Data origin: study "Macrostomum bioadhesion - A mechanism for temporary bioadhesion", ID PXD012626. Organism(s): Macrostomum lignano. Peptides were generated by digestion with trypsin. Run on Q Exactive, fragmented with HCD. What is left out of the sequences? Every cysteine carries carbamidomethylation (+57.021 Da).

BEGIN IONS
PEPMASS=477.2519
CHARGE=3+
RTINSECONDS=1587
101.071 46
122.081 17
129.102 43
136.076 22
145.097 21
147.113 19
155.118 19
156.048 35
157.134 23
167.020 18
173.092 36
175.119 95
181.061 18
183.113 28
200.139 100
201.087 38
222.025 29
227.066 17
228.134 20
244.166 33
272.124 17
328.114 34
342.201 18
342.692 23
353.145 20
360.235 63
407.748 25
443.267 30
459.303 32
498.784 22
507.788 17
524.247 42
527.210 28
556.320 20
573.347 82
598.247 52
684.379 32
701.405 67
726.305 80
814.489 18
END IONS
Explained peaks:
- 175.119: y1
- 360.235: y3
- 459.303: y4
- 573.347: y5
- 701.405: y6
- 814.489: y7
- 407.748: y7(2+)
- 443.267: y8(2+)
- 507.788: y9(2+)
- 556.320: y5-NH3
- 684.379: y6-NH3
- 342.692: y6-NH3(2+)
- 498.784: y9-H2O(2+)
- 227.066: b2-NH3
- 328.114: b3-NH3
- 527.210: b5-H2O
- 598.247: b6-H2O
- 101.071: a1
- 145.097: internal TA-CO
- 173.092: internal TA
- 201.087: internal AE
- 272.124: internal AEA
First choice: QDTAEALQNVGKR [99%]
PTMs: none
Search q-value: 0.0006
Neutral mass: 1428.734 Da
Residues whose order the peaks leave open: Q1-A4, G11-K12